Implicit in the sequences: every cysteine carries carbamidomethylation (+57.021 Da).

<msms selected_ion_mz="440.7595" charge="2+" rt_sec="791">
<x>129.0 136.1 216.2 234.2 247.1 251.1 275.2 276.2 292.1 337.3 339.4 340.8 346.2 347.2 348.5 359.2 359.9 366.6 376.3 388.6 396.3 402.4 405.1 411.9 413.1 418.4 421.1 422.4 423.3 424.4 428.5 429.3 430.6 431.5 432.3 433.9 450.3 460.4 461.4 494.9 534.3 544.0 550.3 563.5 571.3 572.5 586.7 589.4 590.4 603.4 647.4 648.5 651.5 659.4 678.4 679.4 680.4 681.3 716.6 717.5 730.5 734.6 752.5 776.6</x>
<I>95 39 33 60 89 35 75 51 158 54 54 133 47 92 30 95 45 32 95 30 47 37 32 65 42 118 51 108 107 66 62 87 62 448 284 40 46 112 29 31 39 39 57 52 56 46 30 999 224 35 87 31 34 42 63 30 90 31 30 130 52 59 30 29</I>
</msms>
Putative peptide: YKEILSK
Estimated confidence: secure
Not ruled out: n/a
Modified residues: none | Chemical formula: C41H69N9O12 | Theoretical neutral mass: 879.5066 Da | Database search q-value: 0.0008 | Cleavage: one end was not made by the enzyme | Order taken from the database: S6-K7
Marked peaks: y5 = 589.4, precursor-H2O 2+ = 431.5, y5 iso1 = 590.4, b2 = 292.1, y6 = 717.5, y4 = 460.4, y1-H2O = 129.0, y3 = 347.2, b5 = 647.4, b2-NH3 = 275.2, y2 = 234.2, y5-H2O = 571.3, b4 = 534.3, y2-H2O = 216.2, b5 iso1 = 648.5, y4 iso1 = 461.4

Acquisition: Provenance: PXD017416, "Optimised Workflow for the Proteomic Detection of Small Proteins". The sample originates from Bacillus subtilis subsp. subtilis str. 168. Sample conditions: strain: 168 trp+; material: cells (intracellular proteins); extract: Arg-C digest; method: LTQ Orbitrap Elite, CID. The experiment used CID for fragmentation. MS2 resolution: low (0.5 m/z tolerance).